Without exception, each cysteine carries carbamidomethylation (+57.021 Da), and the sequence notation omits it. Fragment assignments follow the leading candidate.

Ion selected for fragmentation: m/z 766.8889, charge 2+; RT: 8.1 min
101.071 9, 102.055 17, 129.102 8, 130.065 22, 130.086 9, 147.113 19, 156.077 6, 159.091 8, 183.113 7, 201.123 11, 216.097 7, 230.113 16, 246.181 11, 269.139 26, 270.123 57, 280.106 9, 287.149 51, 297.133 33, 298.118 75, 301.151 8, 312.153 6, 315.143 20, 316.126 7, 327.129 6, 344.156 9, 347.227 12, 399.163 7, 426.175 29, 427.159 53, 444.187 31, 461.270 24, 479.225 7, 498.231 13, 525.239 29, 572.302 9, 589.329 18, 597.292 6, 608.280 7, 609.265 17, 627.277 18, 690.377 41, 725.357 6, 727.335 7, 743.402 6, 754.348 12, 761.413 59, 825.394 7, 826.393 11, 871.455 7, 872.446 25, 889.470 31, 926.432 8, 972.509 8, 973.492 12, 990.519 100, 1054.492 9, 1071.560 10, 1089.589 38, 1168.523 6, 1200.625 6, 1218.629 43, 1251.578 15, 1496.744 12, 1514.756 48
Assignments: 147.113 = y1; 246.181 = y2; 347.227 = y3; 461.270 = y4; 589.329 = y5; 690.377 = y6; 761.413 = y7; 889.470 = y8; 990.519 = y9; 1089.589 = y10; 1218.629 = y11; 315.143 = b2; 444.187 = b3; 129.102 = y1-H2O; 130.086 = y1-NH3; 572.302 = y5-NH3; 743.402 = y7-H2O; 871.455 = y8-H2O; 872.446 = y8-NH3; 972.509 = y9-H2O; 973.492 = y9-NH3; 1200.625 = y11-H2O; 297.133 = b2-H2O; 298.118 = b2-NH3; 426.175 = b3-H2O; 427.159 = b3-NH3; 525.239 = b4-H2O; 627.277 = b5-NH3; 754.348 = b6-H2O; 825.394 = b7-H2O; 926.432 = b8-H2O; 1054.492 = b9-H2O; 101.071 = a1; 287.149 = a2; 183.113 = int VT-H2O; 201.123 = int VT; 216.097 = int NT; 230.113 = int TQ; 301.151 = int TQA; 316.126 = int WE; 344.156 = int TQN; 102.055 = imm(E); 159.091 = imm(W)
Candidate: QWEVTQATQNTVK
Confidence in the match: 99%
PTMs: none; Molecular formula: C66H105N19O23; Monoisotopic mass: 1531.7631 Da; Error: +0.1 ppm; Matched intensity: 76%; Bonds covered: 11 of 12; Precursor neutral mass: 1531.763 Da; Residues whose order the peaks leave open: Q1-W2

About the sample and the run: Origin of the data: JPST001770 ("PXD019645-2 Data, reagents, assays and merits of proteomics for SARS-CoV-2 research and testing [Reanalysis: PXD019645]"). The protein sample was treated with trypsin for digestion. Mass spectrometer used: Orbitrap Fusion Lumos.